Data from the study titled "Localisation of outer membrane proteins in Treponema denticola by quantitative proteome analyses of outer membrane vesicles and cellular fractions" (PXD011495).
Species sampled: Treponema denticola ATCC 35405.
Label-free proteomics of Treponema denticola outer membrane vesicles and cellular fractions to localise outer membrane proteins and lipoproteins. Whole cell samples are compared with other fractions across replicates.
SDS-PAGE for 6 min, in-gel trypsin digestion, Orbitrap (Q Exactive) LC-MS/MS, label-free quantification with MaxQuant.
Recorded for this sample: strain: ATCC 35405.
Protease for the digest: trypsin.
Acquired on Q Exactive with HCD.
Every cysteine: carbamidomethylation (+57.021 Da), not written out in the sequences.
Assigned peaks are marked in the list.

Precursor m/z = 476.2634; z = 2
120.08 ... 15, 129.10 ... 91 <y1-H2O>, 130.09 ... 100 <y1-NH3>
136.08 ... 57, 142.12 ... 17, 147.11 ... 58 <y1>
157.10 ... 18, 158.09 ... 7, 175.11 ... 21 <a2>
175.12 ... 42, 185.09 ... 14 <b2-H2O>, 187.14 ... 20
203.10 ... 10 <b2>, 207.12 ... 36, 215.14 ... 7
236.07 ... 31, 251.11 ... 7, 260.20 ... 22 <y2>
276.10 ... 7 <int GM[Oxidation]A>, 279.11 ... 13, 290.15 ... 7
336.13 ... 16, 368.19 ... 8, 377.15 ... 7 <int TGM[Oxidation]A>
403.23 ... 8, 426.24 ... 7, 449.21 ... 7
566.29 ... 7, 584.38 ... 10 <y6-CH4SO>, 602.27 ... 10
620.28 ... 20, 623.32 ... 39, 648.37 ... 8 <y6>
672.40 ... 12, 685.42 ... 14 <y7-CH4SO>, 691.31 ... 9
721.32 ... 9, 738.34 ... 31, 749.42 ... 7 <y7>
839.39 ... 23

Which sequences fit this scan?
{"TTTGM[Oxidation]ALLK": "99%"}

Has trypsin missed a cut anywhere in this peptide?
Missed cleavages: none.

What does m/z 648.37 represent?
You are looking at y6 at m/z 648.37, which corresponds to the last 6 residues (GMALLK), charge 1+.

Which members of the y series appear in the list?
y1, y2, y6 and y7.